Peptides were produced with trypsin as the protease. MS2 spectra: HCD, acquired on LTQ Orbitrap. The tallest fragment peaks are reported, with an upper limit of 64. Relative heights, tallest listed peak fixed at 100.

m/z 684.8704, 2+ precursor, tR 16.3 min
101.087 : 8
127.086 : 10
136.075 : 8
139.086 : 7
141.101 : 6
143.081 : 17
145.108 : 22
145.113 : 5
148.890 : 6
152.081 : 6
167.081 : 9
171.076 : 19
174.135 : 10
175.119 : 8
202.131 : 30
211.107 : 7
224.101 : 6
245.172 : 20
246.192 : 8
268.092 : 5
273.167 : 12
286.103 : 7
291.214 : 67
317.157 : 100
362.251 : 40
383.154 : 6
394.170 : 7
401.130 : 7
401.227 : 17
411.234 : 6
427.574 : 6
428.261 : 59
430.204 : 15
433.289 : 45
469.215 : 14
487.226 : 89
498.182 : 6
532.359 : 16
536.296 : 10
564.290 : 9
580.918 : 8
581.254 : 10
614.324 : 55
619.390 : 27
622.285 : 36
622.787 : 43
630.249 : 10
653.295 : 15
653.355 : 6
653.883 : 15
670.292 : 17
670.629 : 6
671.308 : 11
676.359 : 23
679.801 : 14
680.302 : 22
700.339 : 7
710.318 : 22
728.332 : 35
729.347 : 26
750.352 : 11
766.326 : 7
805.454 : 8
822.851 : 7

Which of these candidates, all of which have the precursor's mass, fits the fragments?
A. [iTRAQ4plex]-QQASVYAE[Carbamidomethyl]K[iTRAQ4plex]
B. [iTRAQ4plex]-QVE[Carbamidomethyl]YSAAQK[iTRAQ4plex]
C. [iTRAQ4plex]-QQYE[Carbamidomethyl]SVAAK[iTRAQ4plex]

Choice C ([iTRAQ4plex]-QQYE[Carbamidomethyl]SVAAK[iTRAQ4plex]).

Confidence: 0.90
Fragment matches:
291.214 → y1
362.251 → y2
433.289 → y3
532.359 → y4
619.390 → y5
805.454 → y6
273.167 → b1
401.227 → b2
564.290 → b3
750.352 → b4
245.172 → a1
536.296 → a3
676.359 → precursor-NH3 2+
136.075 → Y immonium
145.108 → whole tag